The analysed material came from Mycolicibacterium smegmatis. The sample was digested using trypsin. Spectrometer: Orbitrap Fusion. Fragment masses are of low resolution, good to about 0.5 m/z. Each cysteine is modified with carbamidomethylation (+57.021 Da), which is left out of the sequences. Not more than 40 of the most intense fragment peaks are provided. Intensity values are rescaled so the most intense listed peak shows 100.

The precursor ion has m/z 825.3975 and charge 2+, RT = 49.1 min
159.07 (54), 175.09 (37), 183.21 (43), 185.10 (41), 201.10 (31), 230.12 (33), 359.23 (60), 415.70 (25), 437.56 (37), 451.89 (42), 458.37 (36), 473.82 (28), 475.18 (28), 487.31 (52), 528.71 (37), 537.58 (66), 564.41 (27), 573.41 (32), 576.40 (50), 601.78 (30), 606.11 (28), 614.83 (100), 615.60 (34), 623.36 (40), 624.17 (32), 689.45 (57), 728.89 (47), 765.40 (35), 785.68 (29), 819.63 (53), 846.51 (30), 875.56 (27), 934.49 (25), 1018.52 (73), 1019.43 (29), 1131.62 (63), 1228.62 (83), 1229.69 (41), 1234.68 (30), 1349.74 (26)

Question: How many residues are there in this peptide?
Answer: 17 residues long.

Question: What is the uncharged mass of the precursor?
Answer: Neutral mass: 1648.780 Da; formula: (m/z − 1.00728) × 2.

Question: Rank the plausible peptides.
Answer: SAAADGSSQWITSAAAR (high)

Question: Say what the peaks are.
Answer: 175.09 y1; 230.12 b3; 475.18 y5; 576.40 y6; 689.45 y7; 875.56 y8; 1234.68 y12; 1349.74 y13

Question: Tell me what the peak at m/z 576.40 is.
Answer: Peak m/z 576.40 -> y6: the last 6 residues (TSAAAR), charge 1+.